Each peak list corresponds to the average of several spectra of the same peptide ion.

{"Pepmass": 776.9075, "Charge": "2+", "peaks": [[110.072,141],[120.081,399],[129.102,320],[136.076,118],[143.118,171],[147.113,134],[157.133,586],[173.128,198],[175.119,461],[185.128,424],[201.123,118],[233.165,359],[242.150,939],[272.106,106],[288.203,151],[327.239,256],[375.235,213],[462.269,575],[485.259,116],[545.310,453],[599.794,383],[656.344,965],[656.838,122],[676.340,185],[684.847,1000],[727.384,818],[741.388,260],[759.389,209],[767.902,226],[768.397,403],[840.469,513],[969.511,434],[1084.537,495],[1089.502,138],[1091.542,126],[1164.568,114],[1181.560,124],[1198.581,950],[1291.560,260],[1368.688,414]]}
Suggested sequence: ALGLNDELAH[Carbamidomethyl]SSIR
Certainty: very strong
Molecular formula: C65H109N21O23
Share of listed intensity explained: 78%
Backbone bonds with an ion: 13 of 13
From protein: Cysteine desulfurase IscS (iscS, P0A6B7)
Protein's organism: Escherichia coli
Peak identities:
175.119 → y(1)
288.203 → y(2)
375.235 → y(3)
462.269 → y(4)
656.344 → y(5)
727.384 → y(6)
840.469 → y(7)
969.511 → y(8)
485.259 → y(8)^2+
1084.537 → y(9)
1198.581 → y(10)
599.794 → y(10)^2+
1368.688 → y(12)
684.847 → y(12)^2+
741.388 → y(13)^2+
185.128 → b(2)
242.150 → b(3)
1091.542 → b(10)
1181.560 → y(10)-17
676.340 → y(12)-17^2+
157.133 → a(2)
767.902 → prec-18^2+
768.397 → prec-17^2+
173.128 → internal SI-28
201.123 → internal SI
110.072 → imm H

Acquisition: The specimen is from Escherichia coli. Fragmentation: HCD.